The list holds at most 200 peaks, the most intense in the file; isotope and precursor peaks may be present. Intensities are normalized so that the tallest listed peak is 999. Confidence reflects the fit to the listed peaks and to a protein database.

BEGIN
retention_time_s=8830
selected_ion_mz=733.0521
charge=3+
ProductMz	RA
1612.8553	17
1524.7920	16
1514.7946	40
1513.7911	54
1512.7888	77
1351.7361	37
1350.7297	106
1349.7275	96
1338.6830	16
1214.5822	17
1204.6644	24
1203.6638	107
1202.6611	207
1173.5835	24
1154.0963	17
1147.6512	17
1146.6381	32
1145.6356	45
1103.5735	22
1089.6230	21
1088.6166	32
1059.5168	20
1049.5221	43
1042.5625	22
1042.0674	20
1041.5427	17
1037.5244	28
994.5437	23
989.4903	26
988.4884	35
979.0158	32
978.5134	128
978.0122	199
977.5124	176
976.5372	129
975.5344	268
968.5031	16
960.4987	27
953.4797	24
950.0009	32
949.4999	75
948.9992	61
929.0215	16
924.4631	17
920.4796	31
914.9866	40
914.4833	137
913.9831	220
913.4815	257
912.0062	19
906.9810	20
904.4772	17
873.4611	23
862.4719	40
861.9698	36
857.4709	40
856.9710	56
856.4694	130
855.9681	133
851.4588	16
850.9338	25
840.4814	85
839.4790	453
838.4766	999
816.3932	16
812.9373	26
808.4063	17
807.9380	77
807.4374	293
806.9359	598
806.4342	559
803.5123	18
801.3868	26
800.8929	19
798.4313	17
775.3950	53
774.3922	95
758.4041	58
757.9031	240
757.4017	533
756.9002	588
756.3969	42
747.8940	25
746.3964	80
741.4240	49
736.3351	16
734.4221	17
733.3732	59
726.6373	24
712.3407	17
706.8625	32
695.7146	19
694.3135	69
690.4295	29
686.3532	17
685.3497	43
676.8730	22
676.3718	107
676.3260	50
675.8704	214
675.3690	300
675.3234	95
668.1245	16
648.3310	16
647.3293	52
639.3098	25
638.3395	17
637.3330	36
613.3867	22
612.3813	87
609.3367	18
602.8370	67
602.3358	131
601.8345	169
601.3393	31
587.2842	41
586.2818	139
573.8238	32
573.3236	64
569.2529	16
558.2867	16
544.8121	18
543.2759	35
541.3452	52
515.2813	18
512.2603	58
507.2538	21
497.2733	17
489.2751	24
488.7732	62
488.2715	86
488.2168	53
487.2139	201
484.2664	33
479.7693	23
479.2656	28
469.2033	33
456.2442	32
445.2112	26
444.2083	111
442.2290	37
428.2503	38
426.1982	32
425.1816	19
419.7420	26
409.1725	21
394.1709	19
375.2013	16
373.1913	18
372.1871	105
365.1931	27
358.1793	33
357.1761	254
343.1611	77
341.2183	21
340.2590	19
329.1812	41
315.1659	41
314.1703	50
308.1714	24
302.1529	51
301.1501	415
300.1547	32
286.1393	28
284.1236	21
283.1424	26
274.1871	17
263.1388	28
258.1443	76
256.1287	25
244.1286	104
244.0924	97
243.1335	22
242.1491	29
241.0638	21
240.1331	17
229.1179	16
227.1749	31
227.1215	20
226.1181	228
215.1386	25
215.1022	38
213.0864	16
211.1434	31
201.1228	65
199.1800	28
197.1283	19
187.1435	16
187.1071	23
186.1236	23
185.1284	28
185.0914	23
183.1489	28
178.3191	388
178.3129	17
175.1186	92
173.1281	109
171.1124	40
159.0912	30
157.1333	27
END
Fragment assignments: 175.1186 y1 +R, 274.1871 y2 +V, 541.3452 y5 +GPL, 612.3813 y6 +A, 741.4240 y7 +E, 838.4766 y8 +P, 419.7420 y8++, 975.5344 y9 +H, 488.2715 y9++, 1088.6166 y10 +L, 544.8121 y10++, 1145.6356 y11 +G, 573.3236 y11++, 1202.6611 y12 +G, 601.8345 y12++, 1349.7275 y13 +F, 675.3690 y13++, 1512.7888 y14 +Y, 756.9002 y14++, 806.4342 y15++ +V, 855.9681 y16++ +V, 913.4815 y17++ +D, 948.9992 y18++ +A, 977.5124 y19++ +G, 244.1286 b2 +[Carbamyl]-SL, 301.1501 b3 +G, 372.1871 b4 +A, 487.2139 b5 +D, 586.2818 b6 +V, 685.3497 b7 +V, 479.2656 y9-H2O++, 747.8940 y14-H2O++, 904.4772 y17-H2O++, 968.5031 y19-H2O++, 226.1181 b2-H2O, 283.1424 b3-H2O, 469.2033 b5-H2O, 953.4797 b19-H2O++, 558.2867 a6, 171.1124 internal LG, 183.1489 internal PL-CO, 187.1071 internal DV-CO, 211.1434 internal PL, 215.1022 internal DV, 242.1491 internal LGA, 244.0924 internal GAD, 263.1388 internal VY, 286.1393 internal ADV, 308.1714 internal GLH, 314.1703 internal DVV, 343.1611 internal GADV, 357.1761 internal LGAD, 365.1931 internal GGLH, 375.2013 internal FGGL, 425.1816 internal YFGG, 227.1215 b2-H2O isotope, 302.1529 b3 isotope, 358.1793 internal LGAD isotope, 373.1913 b4 isotope, 479.7693 y9-H2O++ isotope, 488.2168 b5 isotope, 488.7732 y9++ isotope, 489.2751 y9++ 2nd isotope, 573.8238 y11++ isotope, 587.2842 b6 isotope, 602.3358 y12++ isotope, 602.8370 y12++ 2nd isotope, 613.3867 y6 isotope, 675.8704 y13++ isotope, 676.3718 y13++ 2nd isotope, 676.8730 y13++ 3rd isotope, 686.3532 b7 isotope, 757.4017 y14++ isotope, 757.9031 y14++ 2nd isotope, 758.4041 y14++ 3rd isotope, 806.9359 y15++ isotope, 807.4374 y15++ 2nd isotope, 807.9380 y15++ 3rd isotope, 839.4790 y8 isotope, 840.4814 y8 2nd isotope, 856.4694 y16++ isotope, 856.9710 y16++ 2nd isotope, 857.4709 y16++ 3rd isotope, 913.9831 y17++ isotope, 914.4833 y17++ 2nd isotope, 914.9866 y17++ 3rd isotope, 949.4999 y18++ isotope, 950.0009 y18++ 2nd isotope, 976.5372 y9 isotope, 978.0122 y19++ isotope, 978.5134 y19++ 2nd isotope, 979.0158 y19++ 3rd isotope, 1089.6230 y10 isotope, 1146.6381 y11 isotope, 1147.6512 y11 2nd isotope, 1203.6638 y12 isotope, 1204.6644 y12 2nd isotope, 1350.7297 y13 isotope, 1351.7361 y13 2nd isotope, 1513.7911 y14 isotope, 1514.7946 y14 2nd isotope
Rank 1: [Carbamyl]-SLGADVVYFGGLHPEAGPLVR (45%) / [Carbamyl]-SIGADVVYFGGLHPEAGPLVR (45%)
The I/L forms fit the peaks equally well.
Neutral mass: 2196.134 Da

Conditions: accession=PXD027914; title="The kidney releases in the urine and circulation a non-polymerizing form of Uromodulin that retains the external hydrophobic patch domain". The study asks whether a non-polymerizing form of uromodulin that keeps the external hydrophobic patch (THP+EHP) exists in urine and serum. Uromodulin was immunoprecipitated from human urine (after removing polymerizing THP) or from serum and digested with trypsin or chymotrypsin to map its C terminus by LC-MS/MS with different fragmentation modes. Sample details: organism: Homo sapiens; method: Orbitrap Fusion Lumos, trypsin digest, EThcD. Proteolytic enzyme: trypsin. Fragmentation by HCD.